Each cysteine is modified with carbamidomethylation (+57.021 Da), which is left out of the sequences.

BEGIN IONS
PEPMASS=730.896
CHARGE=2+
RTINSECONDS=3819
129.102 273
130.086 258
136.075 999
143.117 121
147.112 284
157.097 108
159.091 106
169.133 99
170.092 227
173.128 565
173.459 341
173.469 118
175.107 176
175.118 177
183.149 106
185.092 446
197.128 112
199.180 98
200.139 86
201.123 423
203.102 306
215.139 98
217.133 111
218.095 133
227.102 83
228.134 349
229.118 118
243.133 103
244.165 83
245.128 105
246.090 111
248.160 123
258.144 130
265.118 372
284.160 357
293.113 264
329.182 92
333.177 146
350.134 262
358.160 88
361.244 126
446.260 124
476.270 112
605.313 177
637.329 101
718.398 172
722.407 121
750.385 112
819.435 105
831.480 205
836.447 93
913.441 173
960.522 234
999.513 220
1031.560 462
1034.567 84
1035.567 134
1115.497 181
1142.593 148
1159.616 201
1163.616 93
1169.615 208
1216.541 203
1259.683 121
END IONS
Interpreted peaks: 1031.56 -> y9; 185.09 -> b2-H2O; 284.16 -> b3-H2O; 203.10 -> b2; 147.11 -> y1; 129.10 -> y1-H2O; 130.09 -> y1-NH3; 960.52 -> y8; 831.48 -> y7; 1159.62 -> y10; 605.31 -> y5; 175.11 -> a2; 718.40 -> y6; 1142.59 -> y10-NH3; 361.24 -> y3; 248.16 -> y2; 476.27 -> y4; 329.18 -> internal TVQ; 358.16 -> internal LED
Best match: TTVQAELLEDITK [high]
Chemical formula: C63H109N15O24
Calculated monoisotopic mass: 1459.7770 Da
Matched intensity: 34%
Bonds covered: 11 of 12
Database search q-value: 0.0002
Measured neutral mass: 1459.777 Da
Stretches of unproven order: none

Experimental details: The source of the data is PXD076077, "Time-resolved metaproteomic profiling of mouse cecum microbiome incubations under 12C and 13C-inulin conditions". Digestion enzyme: trypsin. Fragmentation by HCD; spectra measured on Orbitrap Fusion.